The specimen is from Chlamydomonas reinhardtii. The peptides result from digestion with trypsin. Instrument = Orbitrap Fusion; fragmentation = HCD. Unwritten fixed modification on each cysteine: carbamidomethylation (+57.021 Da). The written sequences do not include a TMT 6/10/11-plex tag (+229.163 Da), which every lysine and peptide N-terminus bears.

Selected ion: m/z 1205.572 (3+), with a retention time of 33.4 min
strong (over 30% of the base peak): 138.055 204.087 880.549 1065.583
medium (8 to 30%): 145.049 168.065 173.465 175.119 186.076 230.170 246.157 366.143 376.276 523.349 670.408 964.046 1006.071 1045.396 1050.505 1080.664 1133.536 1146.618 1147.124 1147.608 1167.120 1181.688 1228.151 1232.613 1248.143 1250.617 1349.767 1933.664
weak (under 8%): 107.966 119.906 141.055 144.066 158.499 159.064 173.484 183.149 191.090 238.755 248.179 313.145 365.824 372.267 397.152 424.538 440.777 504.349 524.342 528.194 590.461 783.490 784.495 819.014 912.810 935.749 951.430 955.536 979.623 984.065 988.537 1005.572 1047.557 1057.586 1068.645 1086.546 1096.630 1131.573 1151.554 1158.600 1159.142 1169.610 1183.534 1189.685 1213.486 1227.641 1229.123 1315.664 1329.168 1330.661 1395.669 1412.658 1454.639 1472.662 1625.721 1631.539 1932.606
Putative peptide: ANDSMVTVPLFFK, glycosylated (about 1687 Da of glycan, composition uncertain), taking the precursor as the M+1 isotope peak
Assignment confidence: 90%
Could also be: none close
Peak assignments:
| m/z | ion |
|---|---|
| 376.276 | y_1 +K |
| 523.349 | y_2 +F |
| 670.408 | y_3 +F |
| 783.490 | y_4 +L |
| 880.549 | y_5 +P |
| 440.777 | y_5²⁺ |
| 979.623 | y_6 +V |
| 1080.664 | y_7 +T |
| 138.055 | ox HexNAc fragment |
| 144.066 | ox HexNAc fragment |
| 168.065 | ox HexNAc-2H2O |
| 186.076 | ox HexNAc-H2O |
| 204.087 | ox HexNAc |
| 366.143 | ox HexHexNAc |
| 528.194 | ox Hex2HexNAc |
| 964.046 | Y0²⁺ |
| 1065.583 | Y1²⁺ |
| 1167.120 | Y2²⁺ |
| 1248.143 | Y3²⁺ |
| 1329.168 | Y4²⁺ |
| 230.170 | tag ion |